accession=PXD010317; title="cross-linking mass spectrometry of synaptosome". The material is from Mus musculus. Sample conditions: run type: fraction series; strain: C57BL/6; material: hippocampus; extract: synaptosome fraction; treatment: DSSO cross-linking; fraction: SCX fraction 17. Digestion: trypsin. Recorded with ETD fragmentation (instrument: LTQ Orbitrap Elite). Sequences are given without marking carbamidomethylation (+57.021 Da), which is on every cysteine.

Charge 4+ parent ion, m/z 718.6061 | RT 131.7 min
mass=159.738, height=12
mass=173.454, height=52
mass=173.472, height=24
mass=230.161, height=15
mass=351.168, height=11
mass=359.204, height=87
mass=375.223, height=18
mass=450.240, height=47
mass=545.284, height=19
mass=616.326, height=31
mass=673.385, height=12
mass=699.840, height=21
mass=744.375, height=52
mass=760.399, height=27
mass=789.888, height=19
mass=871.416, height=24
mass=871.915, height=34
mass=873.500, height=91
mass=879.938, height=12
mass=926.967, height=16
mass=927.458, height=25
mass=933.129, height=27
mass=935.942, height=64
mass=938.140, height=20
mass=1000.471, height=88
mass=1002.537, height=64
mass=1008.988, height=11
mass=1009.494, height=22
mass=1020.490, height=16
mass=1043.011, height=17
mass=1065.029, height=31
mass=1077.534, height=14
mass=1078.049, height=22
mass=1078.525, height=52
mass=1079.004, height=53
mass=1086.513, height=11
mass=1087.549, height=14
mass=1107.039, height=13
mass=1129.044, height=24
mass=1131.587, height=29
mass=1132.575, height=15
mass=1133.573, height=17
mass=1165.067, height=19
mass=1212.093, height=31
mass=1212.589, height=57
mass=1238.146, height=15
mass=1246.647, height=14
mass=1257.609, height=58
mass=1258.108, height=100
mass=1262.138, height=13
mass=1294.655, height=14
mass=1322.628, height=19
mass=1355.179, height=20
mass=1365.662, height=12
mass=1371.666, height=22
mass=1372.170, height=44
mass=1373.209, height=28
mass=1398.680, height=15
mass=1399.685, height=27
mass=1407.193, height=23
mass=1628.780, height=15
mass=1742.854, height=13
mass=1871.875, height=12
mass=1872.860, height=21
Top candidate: M(ox)SVVAPVREEYADFKPFEQAWEVK
Confidence: 99%
Modified residues: oxidation on M1; Share of listed intensity explained: 66%; Bonds covered: 15 of 23; Source protein: Reticulon-4 (Rtn4, Q99P72); Position in protein: 357-380; Order not fixed by the main ion series: M1-V3, A5-V7, D13-P16, F17-E18
Interpreted peaks: z2 at 230.161, c3 at 351.168, z3 at 359.204, y3 at 375.223, c4 at 450.240, z4 at 545.284, z5 at 616.326, z6 at 744.375, y6 at 760.399, z13 2+ at 789.888, z14 2+ at 871.416, z14 2+ M+1 at 871.915, c8 at 873.500, c16 2+ at 926.967, z15 2+ at 935.942, z16 2+ at 1000.471, c9 at 1002.537, z8 at 1020.490, c18 2+ at 1065.029, z17 2+ at 1078.525, c19 2+ at 1129.044, c10 at 1131.587, z20 2+ at 1212.093, z20 2+ M+1 at 1212.589, z10+H at 1246.647, c21 2+ at 1257.609, c21 2+ M+1 at 1258.108, c11 at 1294.655, c12 at 1365.662, c23 2+ at 1371.666, c23 2+ M+1 at 1372.170, z15+H at 1871.875